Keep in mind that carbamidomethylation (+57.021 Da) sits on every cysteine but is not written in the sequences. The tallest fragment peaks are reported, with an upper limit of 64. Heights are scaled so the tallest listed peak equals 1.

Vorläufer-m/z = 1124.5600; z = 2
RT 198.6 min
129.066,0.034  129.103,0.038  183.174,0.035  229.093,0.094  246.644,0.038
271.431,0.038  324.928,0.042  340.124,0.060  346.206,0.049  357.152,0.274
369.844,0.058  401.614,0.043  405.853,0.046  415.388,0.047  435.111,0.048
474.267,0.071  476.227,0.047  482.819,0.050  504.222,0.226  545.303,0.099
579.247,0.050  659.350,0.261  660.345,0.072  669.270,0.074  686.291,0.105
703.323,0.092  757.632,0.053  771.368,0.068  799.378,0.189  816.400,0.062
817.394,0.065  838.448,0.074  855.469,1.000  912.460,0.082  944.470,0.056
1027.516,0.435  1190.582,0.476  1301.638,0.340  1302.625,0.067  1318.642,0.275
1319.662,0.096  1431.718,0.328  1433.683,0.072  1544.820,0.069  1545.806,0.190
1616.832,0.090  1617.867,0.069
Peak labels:
129.103  y_1-H2O+
229.093  b_2+
340.124  b_3-NH3+
346.206  y_3+
357.152  b_3+
474.267  y_4+
476.227  a_4+
504.222  b_4+
545.303  y_5+
659.350  y_6+
686.291  b_6-NH3+
703.323  b_6+
799.378  b_7-NH3+
816.400  b_7+
838.448  y_8-NH3+
855.469  y_8+
912.460  b_8-NH3+
1027.516  y_10+
1190.582  y_11+
1318.642  y_12+
1431.718  y_13+
1544.820  y_14+
Ranked matches:
* NNQFQALLQYGDPVNAQQAK as its M+1 isotope - 90%
Mods: none | Elemental formula: C98H151N29O32 | Bond coverage: 13 of 19 | Source protein: Polypyrimidine tract-binding protein 2 (PTBP2, Q9UKA9) | Location: 216-235 | Organism: Homo sapiens | Neutral mass: 2247.105 Da (M+1 peak) | Residues the ladder does not order: Q5-A6, G11-D12, P13-V14, Q18-K20

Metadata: The sample was prepared from Homo sapiens. Recorded for this sample: strain: HEK293T; material: cells; method: Q Exactive, data-dependent MS/MS. Proteolysis was carried out with trypsin. Fragmentation was carried out by HCD.